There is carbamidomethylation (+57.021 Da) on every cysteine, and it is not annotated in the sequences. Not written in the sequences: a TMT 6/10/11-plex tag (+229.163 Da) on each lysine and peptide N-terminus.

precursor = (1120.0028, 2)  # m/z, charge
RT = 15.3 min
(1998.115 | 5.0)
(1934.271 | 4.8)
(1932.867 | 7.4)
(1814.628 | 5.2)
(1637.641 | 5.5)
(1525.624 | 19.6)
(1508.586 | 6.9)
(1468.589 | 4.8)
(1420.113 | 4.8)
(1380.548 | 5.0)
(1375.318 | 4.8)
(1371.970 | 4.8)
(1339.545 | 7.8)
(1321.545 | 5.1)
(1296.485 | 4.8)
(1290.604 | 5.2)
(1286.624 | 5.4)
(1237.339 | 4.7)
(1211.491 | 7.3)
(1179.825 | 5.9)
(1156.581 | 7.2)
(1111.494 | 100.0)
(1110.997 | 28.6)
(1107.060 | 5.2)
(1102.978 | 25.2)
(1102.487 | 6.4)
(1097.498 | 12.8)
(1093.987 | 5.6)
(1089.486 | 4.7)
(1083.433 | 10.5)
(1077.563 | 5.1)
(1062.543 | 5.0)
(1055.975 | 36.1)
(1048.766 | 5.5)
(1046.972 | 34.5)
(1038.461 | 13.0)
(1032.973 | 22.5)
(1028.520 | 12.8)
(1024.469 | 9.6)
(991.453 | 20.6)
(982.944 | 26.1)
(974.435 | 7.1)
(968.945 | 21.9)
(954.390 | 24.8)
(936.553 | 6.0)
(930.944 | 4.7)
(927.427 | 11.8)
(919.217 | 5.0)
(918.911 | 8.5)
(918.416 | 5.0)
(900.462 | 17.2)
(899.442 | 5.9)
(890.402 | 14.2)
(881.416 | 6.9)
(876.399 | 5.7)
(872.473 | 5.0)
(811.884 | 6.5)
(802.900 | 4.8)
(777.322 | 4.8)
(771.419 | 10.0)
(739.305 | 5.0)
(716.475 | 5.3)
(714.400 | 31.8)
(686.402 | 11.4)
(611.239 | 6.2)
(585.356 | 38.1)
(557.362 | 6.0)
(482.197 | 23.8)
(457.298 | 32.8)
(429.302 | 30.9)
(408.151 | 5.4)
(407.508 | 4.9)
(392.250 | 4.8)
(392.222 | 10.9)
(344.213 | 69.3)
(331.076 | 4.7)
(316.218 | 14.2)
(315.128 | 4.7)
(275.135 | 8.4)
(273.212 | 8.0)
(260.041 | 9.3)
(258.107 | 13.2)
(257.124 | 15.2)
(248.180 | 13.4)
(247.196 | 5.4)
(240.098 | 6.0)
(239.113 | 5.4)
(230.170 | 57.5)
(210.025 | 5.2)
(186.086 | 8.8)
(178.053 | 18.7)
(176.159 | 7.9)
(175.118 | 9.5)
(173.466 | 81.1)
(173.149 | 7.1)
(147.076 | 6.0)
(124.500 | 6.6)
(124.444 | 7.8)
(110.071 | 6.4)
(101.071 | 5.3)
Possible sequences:
  NIQEGEQQESQQEGQQQ, carrying a sodium ion in place of a proton (+21.982 Da) at an undetermined site (fairly high, 90%)
Protein match: Single-stranded DNA-binding protein (CTHT_0025560, G0S604)
Residues: 133-149
Protein's organism: Chaetomium thermophilum
Measured neutral mass: 2237.991 Da
Identified fragments:
  101.071 Q immonium
  147.076 y(1)
  186.086 internal-GQ
  230.170 whole tag
  257.124 y(2)-H2O
  258.107 y(2)-NH3
  275.135 y(2)
  315.128 internal-QEG
  316.218 a(1)
  344.213 b(1)
  408.151 internal-QQE[Cation:Na]
  429.302 a(2)
  457.298 b(2)
  557.362 a(3)
  585.356 b(3)
  611.239 y(5)
  686.402 a(4)
  714.400 b(4)
  739.305 y(6)
  771.419 b(5)
  872.473 a(6)
  900.462 b(6)
  954.390 y(8)
  1028.520 b(7)
  1083.433 y(9)
  1110.997 prec-H2O(2+)
  1111.494 prec-NH3(2+)
  1156.581 b(8)
  1211.491 y(10)
  1321.545 y(11)-H2O
  1339.545 y(11)
  1468.589 y(12)
  1508.586 y(13)-NH3
  1525.624 y(13)
  1637.641 y(14)-NH3

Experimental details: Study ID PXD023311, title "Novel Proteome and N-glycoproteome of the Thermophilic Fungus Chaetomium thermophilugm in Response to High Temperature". The sample is from Thermochaetoides thermophila. Sample details: strain: CGMCC 3.17990; material: mycelium; medium: CCM medium; time: 3 days growth; temperature: 30, 50 and 55 °C mixed in one TMT set; fraction: 2. The proteins underwent trypsin digestion. Instrument = Q Exactive Plus; fragmentation = HCD.